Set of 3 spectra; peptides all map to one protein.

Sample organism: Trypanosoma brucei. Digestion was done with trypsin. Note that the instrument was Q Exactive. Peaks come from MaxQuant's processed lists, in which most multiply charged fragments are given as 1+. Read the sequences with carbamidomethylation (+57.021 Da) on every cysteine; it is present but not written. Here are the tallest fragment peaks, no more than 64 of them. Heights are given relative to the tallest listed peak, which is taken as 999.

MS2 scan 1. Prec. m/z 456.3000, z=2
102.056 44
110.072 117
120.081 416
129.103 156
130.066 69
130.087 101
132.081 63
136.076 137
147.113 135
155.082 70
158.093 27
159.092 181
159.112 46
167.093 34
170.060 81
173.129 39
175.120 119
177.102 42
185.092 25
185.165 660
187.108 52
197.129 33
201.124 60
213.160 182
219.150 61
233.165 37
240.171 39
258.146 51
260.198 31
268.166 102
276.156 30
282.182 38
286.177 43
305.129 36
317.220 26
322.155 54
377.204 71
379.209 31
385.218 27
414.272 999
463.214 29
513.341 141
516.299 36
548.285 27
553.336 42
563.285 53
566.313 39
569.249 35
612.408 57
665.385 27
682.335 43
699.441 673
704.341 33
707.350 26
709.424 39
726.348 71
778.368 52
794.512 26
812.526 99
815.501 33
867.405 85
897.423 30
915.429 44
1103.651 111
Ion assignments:
- 147.11: y1 +K
- 260.20: y2 +I
- 317.22: y3 +G
- 414.27: y4 +P
- 513.34: y5 +V
- 612.41: y6 +V
- 699.44: y7 +S
- 812.53: y8 +L
- 213.16: b2 +VL
- 129.10: y1-H2O
- 130.09: y1-NH3
- 794.51: y8-H2O
- 282.18: b3-H2O
- 185.17: a2
- 155.08: internal PG
- 159.11: internal SV-CO
- 173.13: internal LS-CO
- 187.11: internal SV
- 197.13: internal VP
- 201.12: internal LS
- 268.17: internal PGI
- 286.18: internal SVV
Proposed peptide: VLSVVPGIK (confidence 99%)

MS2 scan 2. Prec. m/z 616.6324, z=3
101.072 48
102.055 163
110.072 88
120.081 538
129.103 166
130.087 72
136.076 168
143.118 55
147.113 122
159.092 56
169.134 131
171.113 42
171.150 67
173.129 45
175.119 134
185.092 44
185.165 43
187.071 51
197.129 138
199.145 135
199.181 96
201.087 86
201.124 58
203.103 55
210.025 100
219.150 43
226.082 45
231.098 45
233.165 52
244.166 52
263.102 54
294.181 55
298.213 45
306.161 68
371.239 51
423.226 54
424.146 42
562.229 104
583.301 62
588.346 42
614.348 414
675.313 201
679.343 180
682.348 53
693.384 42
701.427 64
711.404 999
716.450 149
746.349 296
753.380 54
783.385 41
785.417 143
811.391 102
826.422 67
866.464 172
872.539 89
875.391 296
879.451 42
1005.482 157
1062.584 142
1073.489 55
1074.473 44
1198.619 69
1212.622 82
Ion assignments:
- 147.11: y1 +K
- 614.35: y6
- 711.40: y7 +P
- 826.42: y8 +D
- 562.23: b4
- 675.31: b5 +L
- 746.35: b6 +A
- 875.39: b7 +E
- 129.10: y1-H2O
- 130.09: y1-NH3
- 201.12: y2-NH3
- 682.35: b6-CH4SO
- 811.39: b7-CH4SO
- 1073.49: b9-CH4SO
- 187.07: internal DA
- 201.09: internal AE
- 263.10: internal FD
- 423.23: internal DPPL
- 102.06: immonium E
- 120.08: immonium F
Proposed peptide: M(ox)REELAEFDPPLDAAK (confidence 99%)

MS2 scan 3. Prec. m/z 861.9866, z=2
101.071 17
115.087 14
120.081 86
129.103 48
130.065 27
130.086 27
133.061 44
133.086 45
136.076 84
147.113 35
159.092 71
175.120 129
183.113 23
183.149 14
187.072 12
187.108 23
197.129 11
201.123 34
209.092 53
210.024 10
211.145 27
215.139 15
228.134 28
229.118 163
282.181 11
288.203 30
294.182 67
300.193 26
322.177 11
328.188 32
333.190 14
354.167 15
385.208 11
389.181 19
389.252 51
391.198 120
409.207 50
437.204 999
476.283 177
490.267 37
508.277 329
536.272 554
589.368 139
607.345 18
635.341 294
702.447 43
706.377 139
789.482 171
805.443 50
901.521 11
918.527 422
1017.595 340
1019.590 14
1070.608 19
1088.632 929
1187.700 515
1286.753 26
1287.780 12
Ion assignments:
- 175.12: y1 +R
- 288.20: y2 +L
- 389.25: y3 +T
- 476.28: y4 +S
- 589.37: y5 +L
- 702.45: y6 +I
- 789.48: y7 +S
- 918.53: y8 +E
- 1017.60: y9 +V
- 1088.63: y10 +A
- 1187.70: y11 +V
- 209.09: b2 +(pyro)-QP
- 322.18: b3 +L
- 437.20: b4 +D
- 536.27: b5 +V
- 635.34: b6 +V
- 706.38: b7 +A
- 805.44: b8 +V
- 294.18: a3
- 409.21: a4
- 508.28: a5
- 607.35: a6
- 183.11: internal SI-H2O
- 183.15: internal PL-CO
- 197.13: internal TL-H2O
- 201.12: internal SI
- 211.15: internal PL
- 215.14: internal TL
- 229.12: internal LD
- 328.19: internal LDV
- 385.21: internal DVVA
- 101.07: immonium Q
Proposed peptide: (pyro)-QPLDVVAVESILSTLR (confidence 99%)

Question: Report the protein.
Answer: Paraflagellar rod component, putative (Tb11.01.5100, Q382I7).

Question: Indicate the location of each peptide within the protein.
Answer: QPLDVVAVESILSTLR (109-124), MREELAEFDPPLDAAK (176-191), VLSVVPGIK (388-396).

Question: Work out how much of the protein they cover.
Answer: 41 of 592 residues (7%).